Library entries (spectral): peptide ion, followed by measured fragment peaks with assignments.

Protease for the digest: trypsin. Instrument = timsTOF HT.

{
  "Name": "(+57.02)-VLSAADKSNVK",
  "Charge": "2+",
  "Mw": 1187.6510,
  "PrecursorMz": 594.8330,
  "mz_array": [84.080, 129.102, 197.166, 201.120, 202.084, 225.161, 226.118, 241.468, 243.189, 244.129, 246.180, 254.145, 270.182, 301.151, 339.205, 345.142, 357.212, 360.222, 410.239, 429.238, 447.256, 460.249, 473.236, 483.365, 485.616, 560.272, 575.350, 615.305, 674.308, 690.374, 761.420, 773.390, 832.452, 919.483, 921.456, 1032.561],
  "intensity_array": [1.5, 17.8, 5.0, 2.2, 1.3, 1.7, 1.4, 2.2, 20.2, 4.3, 2.7, 1.7, 24.1, 2.0, 5.4, 2.3, 8.1, 1.7, 2.4, 2.7, 6.8, 1.4, 3.2, 100.0, 1.0, 2.3, 6.0, 1.4, 2.9, 3.0, 5.1, 3.2, 4.6, 21.2, 1.5, 5.5],
  "ann": ["immonium K-NH3", "a1+", "", "", "int. SN", "", "", "", "", "int. DK", "y2+", "", "b2+", "int. SNV", "b3-H2O+", "int. SAAD", "b3+", "y3+", "b4-H2O+", "y4-H2O+", "y4+", "y9++", "", "", "", "", "y5+", "", "", "y6+", "y7+", "", "y8+", "y9+", "", "y10+"]
}
Reliability: 0.85